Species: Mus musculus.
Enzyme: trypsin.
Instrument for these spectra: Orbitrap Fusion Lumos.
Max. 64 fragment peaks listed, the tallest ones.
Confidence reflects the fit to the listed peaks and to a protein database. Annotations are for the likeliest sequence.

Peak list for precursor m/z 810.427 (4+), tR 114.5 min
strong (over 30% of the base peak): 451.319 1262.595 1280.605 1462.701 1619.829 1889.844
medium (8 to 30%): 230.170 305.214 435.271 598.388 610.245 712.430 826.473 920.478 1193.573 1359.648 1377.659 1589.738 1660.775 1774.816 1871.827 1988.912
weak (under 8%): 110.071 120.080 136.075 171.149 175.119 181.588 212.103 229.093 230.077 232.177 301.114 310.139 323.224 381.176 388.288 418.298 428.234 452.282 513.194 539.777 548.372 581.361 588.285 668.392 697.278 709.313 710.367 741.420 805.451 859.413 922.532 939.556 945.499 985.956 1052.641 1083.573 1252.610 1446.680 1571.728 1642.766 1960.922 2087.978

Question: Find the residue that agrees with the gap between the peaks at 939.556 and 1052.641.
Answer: The gap amounts to 113.085; the matching residue is leucine or isoleucine (L/I) at residue mass 113.084.

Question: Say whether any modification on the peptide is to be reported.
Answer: Reportable modification: yes; a TMTpro tag on the N-terminus and a TMTpro tag on K24.

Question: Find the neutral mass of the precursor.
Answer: Computed: 3237.679 Da. Method: (m/z − 1.00728) × 4.

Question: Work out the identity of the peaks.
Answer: 451.319 -> y1+; 598.388 -> y2+; 712.430 -> y3+; 826.473 -> y4+; 939.556 -> y5+; 1052.641 -> y6+; 418.298 -> b1+; 581.361 -> b2+; 668.392 -> b3+; 805.451 -> b4+; 920.478 -> b5+; 539.777 -> b7++; 1193.573 -> b8+; 1280.605 -> b9+; 1377.659 -> b10+; 1589.738 -> b12+; 1660.775 -> b13+; 1774.816 -> b14+; 1889.844 -> b15+; 1988.912 -> b16+; 2087.978 -> b17+; 922.532 -> y5-NH3+; 588.285 -> b8-H2O++; 1262.595 -> b9-H2O+; 1359.648 -> b10-H2O+; 1571.728 -> b12-H2O+; 1642.766 -> b13-H2O+; 1871.827 -> b15-H2O+; 985.956 -> b16-H2O++; 1252.610 -> a9+; 1960.922 -> a16+; 229.093 -> int. NN; 230.077 -> int. ND; 301.114 -> int. DAN; 310.139 -> int. PPD; 381.176 -> int. PPDA; 513.194 -> int. PDAND; 610.245 -> int. PPDAND; 110.071 -> imm(H); 120.080 -> imm(F); 136.075 -> imm(Y); 305.214 -> tag ion

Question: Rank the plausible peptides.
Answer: [+304.2071]-IYSHDGTDSPPDANDVVVILNNFK[+304.2071] (very strong)

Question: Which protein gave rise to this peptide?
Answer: UDP-glucose:glycoprotein glucosyltransferase 1 (Uggt1, Q6P5E4), residues 1178 to 1201.

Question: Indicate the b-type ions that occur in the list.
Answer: b1, b2, b3, b4, b5, b7, b8, b9, b10, b12, b13, b14, b15, b16 and b17.

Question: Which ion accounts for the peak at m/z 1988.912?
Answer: For m/z 1988.912, the assignment is b16+: the first 16 residues (IYSHDGTDSPPDANDV), charge 1+.